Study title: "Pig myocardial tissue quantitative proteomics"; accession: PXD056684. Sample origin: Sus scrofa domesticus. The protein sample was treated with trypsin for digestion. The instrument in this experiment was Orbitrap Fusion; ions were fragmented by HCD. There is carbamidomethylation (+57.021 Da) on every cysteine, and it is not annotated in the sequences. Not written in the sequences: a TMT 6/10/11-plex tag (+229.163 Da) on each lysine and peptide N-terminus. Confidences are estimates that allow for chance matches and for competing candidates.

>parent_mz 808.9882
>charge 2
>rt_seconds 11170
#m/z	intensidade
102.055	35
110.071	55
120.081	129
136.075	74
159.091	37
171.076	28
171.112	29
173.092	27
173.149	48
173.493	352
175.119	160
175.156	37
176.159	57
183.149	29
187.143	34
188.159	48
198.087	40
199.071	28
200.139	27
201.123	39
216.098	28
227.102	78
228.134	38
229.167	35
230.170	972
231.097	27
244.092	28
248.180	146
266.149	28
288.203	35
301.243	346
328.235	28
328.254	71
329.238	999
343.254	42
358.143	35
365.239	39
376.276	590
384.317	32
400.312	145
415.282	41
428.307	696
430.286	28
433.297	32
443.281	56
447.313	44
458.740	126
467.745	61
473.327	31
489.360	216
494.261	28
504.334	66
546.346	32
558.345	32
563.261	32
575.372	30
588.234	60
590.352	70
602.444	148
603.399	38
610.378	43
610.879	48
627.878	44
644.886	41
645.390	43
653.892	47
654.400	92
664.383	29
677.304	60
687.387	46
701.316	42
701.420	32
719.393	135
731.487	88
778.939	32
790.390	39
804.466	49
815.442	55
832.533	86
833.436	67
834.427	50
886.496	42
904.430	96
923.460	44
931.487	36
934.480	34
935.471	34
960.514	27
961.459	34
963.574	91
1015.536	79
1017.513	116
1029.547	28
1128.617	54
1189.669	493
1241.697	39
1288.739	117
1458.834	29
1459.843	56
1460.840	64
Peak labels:
376.276,y1
489.360,y2
602.444,y3
731.487,y4
832.533,y5
963.574,y6
1189.669,y8
1288.739,y9
329.238,b1
428.307,b2
654.400,b4
886.496,b6
1015.536,b7
1128.617,b8
1241.697,b9
301.243,a1
400.312,a2
227.102,internal PE
231.097,internal TE
358.143,internal PEM
588.234,internal PEMTE
701.316,internal PEMTEL
102.055,imm(E)
230.170,whole tag
Proposed peptides: {"VVPEMTELLK": "99%"}
PTMs: only the fixed ones; Elemental formula: C68[13C]8H131N13[15N]2O20S; Calculated monoisotopic mass: 1615.9625 Da; Mass error: -0.4 ppm; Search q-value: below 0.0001; Measured neutral mass: 1615.962 Da
Apparently also in the isolation window: VNFENTATSTILNINECVR (3+), giving y1 175.119, b2 443.281, y4 563.261, b3 590.352, y5 677.304, b4 719.393, y6 790.390, b5 833.436, y7 904.430, b6 934.480, y8 1017.513